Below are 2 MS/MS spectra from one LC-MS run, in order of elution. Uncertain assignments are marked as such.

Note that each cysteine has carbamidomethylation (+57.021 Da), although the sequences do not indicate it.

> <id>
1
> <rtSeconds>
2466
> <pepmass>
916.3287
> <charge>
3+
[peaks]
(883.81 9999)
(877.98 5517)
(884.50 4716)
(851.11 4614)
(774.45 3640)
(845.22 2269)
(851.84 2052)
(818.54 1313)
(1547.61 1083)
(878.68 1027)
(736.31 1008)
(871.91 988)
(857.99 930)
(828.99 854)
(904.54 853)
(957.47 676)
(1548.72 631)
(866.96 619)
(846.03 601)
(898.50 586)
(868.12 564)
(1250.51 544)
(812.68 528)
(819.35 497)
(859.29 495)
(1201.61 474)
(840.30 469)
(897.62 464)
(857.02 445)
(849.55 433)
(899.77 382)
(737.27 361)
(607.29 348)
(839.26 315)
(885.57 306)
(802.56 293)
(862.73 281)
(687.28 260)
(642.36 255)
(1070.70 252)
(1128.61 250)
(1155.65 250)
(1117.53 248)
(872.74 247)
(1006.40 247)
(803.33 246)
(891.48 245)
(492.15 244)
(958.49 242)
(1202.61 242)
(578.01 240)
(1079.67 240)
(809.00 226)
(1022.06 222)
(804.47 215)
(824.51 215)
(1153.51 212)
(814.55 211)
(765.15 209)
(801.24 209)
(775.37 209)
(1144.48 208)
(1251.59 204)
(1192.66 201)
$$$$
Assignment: KNDGVKES[Phospho]S[Phospho]ES[Phospho]TNTT[Phospho]IEDEDTK
Estimated confidence: speculative, 15%
Close rivals: KNDGVKES[Phospho]SES[Phospho]T[Phospho]NTT[Phospho]IEDEDTK (speculative, 15%); KNDGVKESS[Phospho]ES[Phospho]T[Phospho]NTT[Phospho]IEDEDTK (speculative, 10%); KNDGVKES[Phospho]S[Phospho]EST[Phospho]NTT[Phospho]IEDEDTK (speculative, 5%)
Same sequence; the site is what is uncertain.
Neutral mass: 2745.964 Da
Annotation, taking the likeliest candidate: 492.15: y_4; 607.29: y_5; 642.36: b_6; 736.31: y_6; 737.27: y_6 isotope; 809.00: b_13++; 840.30: b_8-H3PO4; 849.55: y_7; 859.29: b_14++; 883.81: prec-H3PO4+++; 957.47: b_16-H3PO4++; 1006.40: b_16++; 1022.06: b_17-H3PO4++; 1079.67: b_18-H3PO4++; 1117.53: y_17++; 1128.61: b_18++; 1201.61: b_20-H3PO4++; 1250.51: b_20++

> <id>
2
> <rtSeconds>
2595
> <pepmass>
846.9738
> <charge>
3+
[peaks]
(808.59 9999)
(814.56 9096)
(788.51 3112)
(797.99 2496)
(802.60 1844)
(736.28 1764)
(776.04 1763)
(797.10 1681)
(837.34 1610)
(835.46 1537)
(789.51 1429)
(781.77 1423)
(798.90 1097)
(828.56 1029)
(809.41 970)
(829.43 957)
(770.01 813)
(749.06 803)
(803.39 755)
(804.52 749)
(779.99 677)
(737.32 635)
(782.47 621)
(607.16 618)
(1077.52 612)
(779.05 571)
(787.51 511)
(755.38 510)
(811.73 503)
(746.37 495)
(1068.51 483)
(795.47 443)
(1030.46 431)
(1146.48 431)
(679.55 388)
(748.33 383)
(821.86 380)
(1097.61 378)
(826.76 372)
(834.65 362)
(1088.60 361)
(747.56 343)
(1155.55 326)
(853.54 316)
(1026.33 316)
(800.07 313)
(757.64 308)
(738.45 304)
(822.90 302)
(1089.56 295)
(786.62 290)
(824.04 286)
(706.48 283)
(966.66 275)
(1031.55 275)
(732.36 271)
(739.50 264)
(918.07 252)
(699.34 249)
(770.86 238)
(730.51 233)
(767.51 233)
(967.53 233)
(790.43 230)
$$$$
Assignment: NDGVKESS[Phospho]ES[Phospho]TNTT[Phospho]IEDEDTK
Estimated confidence: speculative, 15%
Close rivals: NDGVKES[Phospho]SES[Phospho]TNTT[Phospho]IEDEDTK (speculative, 15%); NDGVKESSES[Phospho]T[Phospho]NTT[Phospho]IEDEDTK (speculative, 5%); NDGVKESS[Phospho]EST[Phospho]NTT[Phospho]IEDEDTK (speculative, 5%)
Same sequence; the site is what is uncertain.
Neutral mass: 2537.900 Da
Annotation, taking the likeliest candidate: 607.16: y_5; 706.48: b_13-H3PO4++; 736.28: y_6; 737.32: y_6 isotope; 797.10: b_14-H3PO4++; 814.56: prec-H3PO4+++; 853.54: b_15-H3PO4++; 918.07: b_16-H3PO4++; 1026.33: b_9; 1030.46: y_8; 1031.55: y_8 isotope; 1097.61: b_19-H3PO4++

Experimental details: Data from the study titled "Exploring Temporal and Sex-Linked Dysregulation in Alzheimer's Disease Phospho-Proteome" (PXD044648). Sample organism: Mus musculus. The enzyme used for digestion was trypsin. Fragmentation: CID; instrument: LTQ Orbitrap Elite. Low-resolution MS/MS; allow 0.5 m/z on fragment masses.